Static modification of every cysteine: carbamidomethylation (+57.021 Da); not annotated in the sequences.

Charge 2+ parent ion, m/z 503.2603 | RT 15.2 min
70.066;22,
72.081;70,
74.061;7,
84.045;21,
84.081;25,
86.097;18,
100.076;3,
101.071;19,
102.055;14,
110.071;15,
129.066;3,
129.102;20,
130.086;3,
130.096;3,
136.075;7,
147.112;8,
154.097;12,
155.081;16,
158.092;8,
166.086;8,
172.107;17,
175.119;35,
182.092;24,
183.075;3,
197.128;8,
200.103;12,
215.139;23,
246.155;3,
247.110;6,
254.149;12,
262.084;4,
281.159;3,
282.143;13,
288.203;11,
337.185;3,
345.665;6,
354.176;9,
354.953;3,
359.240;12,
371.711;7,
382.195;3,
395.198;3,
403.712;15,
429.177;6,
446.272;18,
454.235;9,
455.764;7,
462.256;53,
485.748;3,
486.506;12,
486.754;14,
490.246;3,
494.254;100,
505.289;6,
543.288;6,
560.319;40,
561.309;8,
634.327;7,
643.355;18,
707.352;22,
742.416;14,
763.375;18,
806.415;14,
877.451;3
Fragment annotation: 175.119: y1 +R | 288.203: y2 +L | 359.240: y3 +A | 446.272: y4 +S | 560.319: y5 +N | 707.352: y6 +M[Oxidation] | 354.176: y6^2 | 806.415: y7 +V | 403.712: y7^2 | 877.451: y8 +A | 200.103: b2 +QA | 158.092: y1-NH3 | 543.288: y5-NH3 | 643.355: y6-CH4SO | 345.665: y6-NH3^2 | 742.416: y7-CH4SO | 371.711: y7-CH4SO^2 | 395.198: y7-NH3^2 | 182.092: b2-H2O | 183.075: b2-NH3 | 281.159: b3-H2O | 282.143: b3-NH3 | 429.177: b4-NH3 | 101.071: a1 | 172.107: a2 | 494.254: p-H2O^2 | 247.110: internal VM[Oxidation] | 262.084: internal M[Oxidation]N | 72.081: immonium V | 84.045: immonium Q-NH3 | 86.097: immonium L/I
Candidates, best first:
1. QAVM[Oxidation]NSALR [secure, 99%]
Mods: oxidation on M4; Chemical formula: C40H72N14O14S; Precursor mass error: -1.3 ppm; Matched intensity: 61%; Cleavages seen: 8 of 8; Protein match: RNA-binding protein 7 (RBM7, Q9Y580); Residues: 144-152; Taxon: Homo sapiens; Observed mass: 1004.506 Da; Order taken from the database: none

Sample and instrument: The sample analysed here came from Homo sapiens. Conditions of this sample: method: label-free. The digesting enzyme was trypsin. The method of fragmentation was HCD.